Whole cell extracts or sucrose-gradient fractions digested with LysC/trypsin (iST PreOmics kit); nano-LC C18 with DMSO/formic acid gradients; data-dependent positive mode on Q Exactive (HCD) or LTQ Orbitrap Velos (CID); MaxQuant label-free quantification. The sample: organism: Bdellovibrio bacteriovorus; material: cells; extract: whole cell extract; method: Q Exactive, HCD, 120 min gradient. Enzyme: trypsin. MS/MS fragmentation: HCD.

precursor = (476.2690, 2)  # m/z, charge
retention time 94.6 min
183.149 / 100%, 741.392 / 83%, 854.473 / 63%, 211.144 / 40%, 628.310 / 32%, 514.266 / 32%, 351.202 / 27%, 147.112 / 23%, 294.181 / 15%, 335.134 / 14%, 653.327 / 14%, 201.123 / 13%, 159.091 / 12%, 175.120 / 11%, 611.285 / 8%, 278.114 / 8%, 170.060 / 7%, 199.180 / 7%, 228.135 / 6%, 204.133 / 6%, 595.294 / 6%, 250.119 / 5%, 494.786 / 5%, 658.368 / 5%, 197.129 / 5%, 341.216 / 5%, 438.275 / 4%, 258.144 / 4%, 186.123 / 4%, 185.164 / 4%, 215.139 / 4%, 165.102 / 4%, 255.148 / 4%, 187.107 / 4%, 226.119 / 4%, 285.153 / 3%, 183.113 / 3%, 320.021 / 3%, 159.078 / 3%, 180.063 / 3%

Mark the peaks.
147.112 is y1 | 183.149 is a2 | 211.144 is b2 | 228.135 is internal-LN | 250.119 is internal-NY-CO | 278.114 is internal-NY | 294.181 is y2 | 335.134 is internal-NYG | 341.216 is internal-LLN | 351.202 is y3 | 438.275 is b4 | 514.266 is y4 | 611.285 is y5-NH3 | 628.310 is y5 | 741.392 is y6 | 854.473 is y7

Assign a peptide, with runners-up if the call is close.
#1 PLLNYGFK 99%